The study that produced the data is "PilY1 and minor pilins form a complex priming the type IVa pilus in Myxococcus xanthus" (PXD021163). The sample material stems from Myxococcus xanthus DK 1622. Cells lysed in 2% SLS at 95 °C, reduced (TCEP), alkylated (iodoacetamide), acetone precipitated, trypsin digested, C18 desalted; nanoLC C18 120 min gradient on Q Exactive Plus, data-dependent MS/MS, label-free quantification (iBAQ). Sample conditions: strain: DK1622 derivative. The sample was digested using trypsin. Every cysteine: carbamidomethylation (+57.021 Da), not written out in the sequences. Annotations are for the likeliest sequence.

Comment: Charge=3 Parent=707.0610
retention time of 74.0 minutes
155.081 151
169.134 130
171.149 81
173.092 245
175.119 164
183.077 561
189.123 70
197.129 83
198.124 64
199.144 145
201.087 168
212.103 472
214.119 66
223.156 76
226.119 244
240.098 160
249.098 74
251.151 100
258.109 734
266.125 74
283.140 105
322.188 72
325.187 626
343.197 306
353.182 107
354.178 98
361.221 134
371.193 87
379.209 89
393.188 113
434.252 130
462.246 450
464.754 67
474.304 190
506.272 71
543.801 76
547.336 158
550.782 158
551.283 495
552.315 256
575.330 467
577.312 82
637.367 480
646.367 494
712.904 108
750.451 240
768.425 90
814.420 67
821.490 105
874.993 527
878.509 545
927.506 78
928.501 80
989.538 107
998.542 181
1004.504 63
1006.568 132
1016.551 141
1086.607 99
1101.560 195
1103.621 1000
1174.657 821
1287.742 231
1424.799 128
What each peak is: internal PV-CO = 169.134; a2 = 173.092; y1 = 175.119; b2-H2O = 183.077; internal PV = 197.129; internal PQ-CO = 198.124; b2 = 201.087; internal HI-CO = 223.156; internal PQ = 226.119; b3-H2O = 240.098; internal HI = 251.151; b3 = 258.109; internal QH = 266.125; internal PQG = 283.140; internal HIA = 322.188; internal PVQ = 325.187; a4 = 343.197; b4-H2O = 353.182; internal APQG = 354.178; y3 = 361.221; b4 = 371.193; internal QHI = 379.209; internal PVQH = 462.246; y4 = 474.304; y10-NH3++ = 543.801; y10++ = 552.315; internal PVQHI = 575.330; y5 = 637.367; internal PVQHIA = 646.367; y13++ = 712.904; y6 = 750.451; y14-NH3++ = 768.425; b8-H2O = 814.420; y7 = 821.490; y16++ = 874.993; y8 = 878.509; b9-H2O = 927.506; b9-H2O 13C = 928.501; y9-NH3 = 989.538; b10-H2O = 998.542; y9 = 1006.568; b10 = 1016.551; y10 = 1103.621; y11 = 1174.657; y12 = 1287.742; y13 = 1424.799
Peptide matches: {"EAGLPVQHIAPQGAIYLSVR": "secure"}
Mods: none | Chemical formula: C96H155N27O27 | Calculated mass: 2118.1586 Da | Explained intensity: 81% | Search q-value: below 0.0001 | Protein's organism: Myxococcus xanthus | Order not fixed by the main ion series: E1-A2, P5-Q7, S18-V19